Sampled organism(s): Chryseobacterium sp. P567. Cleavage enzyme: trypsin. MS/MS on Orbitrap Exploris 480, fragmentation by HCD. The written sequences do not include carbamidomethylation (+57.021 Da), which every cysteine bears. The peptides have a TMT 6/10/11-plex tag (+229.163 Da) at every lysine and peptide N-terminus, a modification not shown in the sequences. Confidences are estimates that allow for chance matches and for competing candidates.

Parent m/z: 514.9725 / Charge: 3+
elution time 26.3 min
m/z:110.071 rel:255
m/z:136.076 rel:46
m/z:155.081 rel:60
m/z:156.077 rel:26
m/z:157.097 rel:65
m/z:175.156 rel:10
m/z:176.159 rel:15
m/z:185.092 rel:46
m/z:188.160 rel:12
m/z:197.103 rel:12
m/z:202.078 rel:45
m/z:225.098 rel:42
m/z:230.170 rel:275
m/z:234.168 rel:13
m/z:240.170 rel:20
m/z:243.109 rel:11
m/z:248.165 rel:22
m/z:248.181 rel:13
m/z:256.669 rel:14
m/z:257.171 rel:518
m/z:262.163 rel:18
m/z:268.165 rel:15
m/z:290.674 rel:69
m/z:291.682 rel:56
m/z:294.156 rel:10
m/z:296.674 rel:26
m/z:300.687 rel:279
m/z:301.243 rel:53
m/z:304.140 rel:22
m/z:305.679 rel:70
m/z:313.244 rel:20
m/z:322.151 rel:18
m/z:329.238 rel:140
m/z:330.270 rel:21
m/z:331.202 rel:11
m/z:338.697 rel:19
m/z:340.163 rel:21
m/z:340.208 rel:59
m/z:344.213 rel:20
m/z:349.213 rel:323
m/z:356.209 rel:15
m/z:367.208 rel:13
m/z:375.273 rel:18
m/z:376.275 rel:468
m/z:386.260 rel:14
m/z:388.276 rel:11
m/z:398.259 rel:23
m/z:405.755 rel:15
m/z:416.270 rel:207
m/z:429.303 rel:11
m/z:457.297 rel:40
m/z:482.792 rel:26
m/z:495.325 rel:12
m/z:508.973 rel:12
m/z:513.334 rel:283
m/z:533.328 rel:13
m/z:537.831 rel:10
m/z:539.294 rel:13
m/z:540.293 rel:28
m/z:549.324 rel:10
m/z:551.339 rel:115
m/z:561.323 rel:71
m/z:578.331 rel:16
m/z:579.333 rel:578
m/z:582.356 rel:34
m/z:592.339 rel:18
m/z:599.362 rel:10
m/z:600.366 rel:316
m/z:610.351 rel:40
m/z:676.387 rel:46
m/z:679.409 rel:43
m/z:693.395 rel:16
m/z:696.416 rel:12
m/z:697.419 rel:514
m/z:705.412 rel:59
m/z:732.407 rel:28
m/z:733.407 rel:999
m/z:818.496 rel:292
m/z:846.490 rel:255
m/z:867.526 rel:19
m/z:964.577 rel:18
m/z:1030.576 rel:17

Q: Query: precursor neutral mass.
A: (m/z − 1.00728) × 3 = 1541.896 Da.

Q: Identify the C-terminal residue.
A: K, that is, lysine.

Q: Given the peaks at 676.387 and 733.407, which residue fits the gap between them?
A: The gap comes to 57.020. The residue that fits is glycine (G), residue mass 57.021.

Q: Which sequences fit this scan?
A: VSYPGLPSHK (99%)

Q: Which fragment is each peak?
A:
Imm-H: 110.071
Imm-Y: 136.076
int PG: 155.081
int PS-CO: 157.097
int PS: 185.092
int SH-CO: 197.103
int SH: 225.098
intact tag: 230.170
y2²⁺: 257.171
int PGL: 268.165
y3-H2O²⁺: 291.682
y3²⁺: 300.687
a1: 301.243
int PSH-H2O: 304.140
int PSH: 322.151
b1: 329.238
y4-H2O²⁺: 340.208
y4²⁺: 349.213
y1: 376.275
a2: 388.276
b2-H2O: 398.259
y5²⁺: 405.755
b2: 416.270
y7²⁺: 482.792
y2-H2O: 495.325
parent-H2O³⁺: 508.973
y2: 513.334
a3: 551.339
b3-H2O: 561.323
b3: 579.333
y3-H2O: 582.356
y3: 600.366
b4: 676.387
y4-H2O: 679.409
y4: 697.419
a5: 705.412
b5: 733.407
a6: 818.496
b6: 846.490
y6: 867.526
y7: 964.577
b8: 1030.576

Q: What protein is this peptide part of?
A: Aminotransferase class I/II-fold pyridoxal phosphate-dependent enzyme (EU348_08380, A0A411DLP4, Chryseobacterium indologenes), residues 283 to 292 (shared; other genes: 1).

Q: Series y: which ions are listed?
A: y1, y2, y3, y4, y5, y6 and y7.

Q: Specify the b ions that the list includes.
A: b1, b2, b3, b4, b5, b6 and b8.

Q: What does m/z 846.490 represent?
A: That's b6 at m/z 846.490, in other words the first 6 residues (VSYPGL), charge 1+.